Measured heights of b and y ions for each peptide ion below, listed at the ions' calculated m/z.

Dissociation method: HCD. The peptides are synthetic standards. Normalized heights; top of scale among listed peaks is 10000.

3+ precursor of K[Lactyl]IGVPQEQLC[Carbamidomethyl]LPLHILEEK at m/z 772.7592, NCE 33
147.113 : 2637 (y1),
276.155 : 2050 (y2),
314.207 : 7690 (b2),
371.229 : 10000 (b3),
470.297 : 3135 (b4),
489.785 : 948 (y8²⁺),
518.282 : 2361 (y4),
533.301 : 986 (b9²⁺),
631.366 : 1779 (y5),
768.425 : 2494 (y6),
952.510 : 1144 (b8),
978.562 : 9590 (y8),
1065.594 : 1205 (b9),
1085.583 : 863 (b18²⁺),
1091.646 : 2905 (y9)

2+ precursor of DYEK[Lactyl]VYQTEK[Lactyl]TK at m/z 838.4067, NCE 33
147.113 : 1069 (y1),
248.160 : 1212 (y2),
279.098 : 2294 (b2),
408.140 : 1532 (b3),
448.277 : 2717 (y3),
577.319 : 1237 (y4),
608.256 : 2600 (b4),
678.367 : 3711 (y5),
707.325 : 743 (b5),
806.425 : 1967 (y6),
969.489 : 10000 (y7),
1068.557 : 4858 (y8),
1268.673 : 1835 (y9),
1397.716 : 502 (y10)

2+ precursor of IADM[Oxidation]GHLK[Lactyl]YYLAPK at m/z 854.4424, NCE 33
147.113 : 2372 (y1),
185.128 : 323 (b2),
244.166 : 10000 (y2),
300.155 : 669 (b3),
315.203 : 2773 (y3),
428.287 : 451 (y4),
477.739 : 135 (b8²⁺),
559.271 : 140 (b9²⁺),
591.350 : 349 (y5),
640.803 : 143 (b10²⁺),
641.271 : 563 (b6),
754.355 : 542 (b7),
754.413 : 567 (y6),
954.471 : 684 (b8),
1067.614 : 354 (y8),
1117.535 : 842 (b9),
1204.672 : 119 (y9),
1261.694 : 195 (y10),
1280.598 : 629 (b10),
1393.682 : 168 (b11)

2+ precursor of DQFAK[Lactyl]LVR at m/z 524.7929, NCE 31
175.119 : 3601 (y1),
244.093 : 7007 (b2),
274.187 : 1682 (y2),
329.716 : 336 (y5²⁺),
387.271 : 2272 (y3),
391.161 : 991 (b3),
403.250 : 813 (y6²⁺),
462.198 : 669 (b4),
467.279 : 35 (y7²⁺),
587.388 : 3359 (y4),
658.425 : 6450 (y5),
662.314 : 214 (b5),
775.398 : 130 (b6),
805.493 : 10000 (y6),
874.467 : 10 (b7)

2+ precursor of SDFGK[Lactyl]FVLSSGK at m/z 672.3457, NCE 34
147.113 : 1429 (y1),
203.066 : 3149 (b2),
204.134 : 3108 (y2),
291.166 : 4521 (y3),
350.135 : 964 (b3),
378.198 : 9307 (y4),
407.156 : 506 (b4),
469.271 : 854 (y8²⁺),
491.282 : 6650 (y5),
571.316 : 331 (y10²⁺),
590.351 : 4641 (y6),
607.272 : 734 (b5),
737.419 : 10000 (y7),
754.341 : 396 (b6),
853.409 : 171 (b7),
937.535 : 1881 (y8),
994.557 : 6753 (y9),
1141.625 : 1598 (y10)